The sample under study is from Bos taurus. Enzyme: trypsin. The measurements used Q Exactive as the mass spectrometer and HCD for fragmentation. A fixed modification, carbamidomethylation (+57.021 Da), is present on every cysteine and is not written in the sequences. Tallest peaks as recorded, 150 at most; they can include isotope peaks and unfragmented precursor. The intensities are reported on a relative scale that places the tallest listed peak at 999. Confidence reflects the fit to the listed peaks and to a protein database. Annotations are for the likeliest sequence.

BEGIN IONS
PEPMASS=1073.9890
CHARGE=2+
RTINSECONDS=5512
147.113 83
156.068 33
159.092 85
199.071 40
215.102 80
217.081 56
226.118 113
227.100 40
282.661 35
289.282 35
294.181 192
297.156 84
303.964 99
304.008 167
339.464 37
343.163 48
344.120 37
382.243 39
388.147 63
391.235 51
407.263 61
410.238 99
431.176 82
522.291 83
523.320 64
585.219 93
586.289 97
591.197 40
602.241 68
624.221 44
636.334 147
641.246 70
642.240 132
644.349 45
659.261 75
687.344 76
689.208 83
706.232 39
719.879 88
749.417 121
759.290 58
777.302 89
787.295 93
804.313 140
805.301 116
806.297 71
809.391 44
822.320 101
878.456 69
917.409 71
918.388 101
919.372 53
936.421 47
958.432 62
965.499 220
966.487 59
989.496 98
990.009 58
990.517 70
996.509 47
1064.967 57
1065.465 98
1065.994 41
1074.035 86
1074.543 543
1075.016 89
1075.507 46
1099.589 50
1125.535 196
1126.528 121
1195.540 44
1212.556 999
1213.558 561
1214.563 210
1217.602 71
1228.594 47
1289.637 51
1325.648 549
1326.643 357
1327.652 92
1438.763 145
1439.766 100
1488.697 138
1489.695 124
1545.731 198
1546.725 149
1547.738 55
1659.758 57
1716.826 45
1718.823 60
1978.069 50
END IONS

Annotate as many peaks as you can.
ion	m/z
y1	147.113
y2	294.181
y3	407.263
y4	522.291
y5	636.334
y6	749.417
y7	878.456
y8	965.499
y9	1125.535
y10	1212.556
y11	1325.648
y12	1488.697
y13	1545.731
y14	1659.758
b2	215.102
b4	431.176
b6	602.241
b7	659.261
b8	822.320
y10-NH3	1195.540
y17-NH3^2+	958.432
b6-NH3	585.219
b7-H2O	641.246
b7-NH3	642.240
b8-H2O	804.313
b8-NH3	805.301
b9-H2O	917.409
b9-NH3	918.388
prec-H2O^2+	1064.967
prec-NH3^2+	1065.465
int DT-H2O	199.071
int DT	217.081
int LND	343.163
int DGNG	344.120
int TDGN	388.147
b8-NH3 M+1	806.297
y10 M+1	1213.558
y10 M+2	1214.563
y11 M+1	1326.643
y11 M+2	1327.652
y12 M+1	1489.695
y13 M+1	1546.725
y13 M+2	1547.738

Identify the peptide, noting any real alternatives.
VDTDGNGYISCSELNDLFK (high, 99%)

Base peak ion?
m/z 1212.556 is labelled y10, which refers to the last 10 residues (SCSELNDLFK), charge 1+.

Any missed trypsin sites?
None.

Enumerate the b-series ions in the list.
b2, b4, b6, b7 and b8.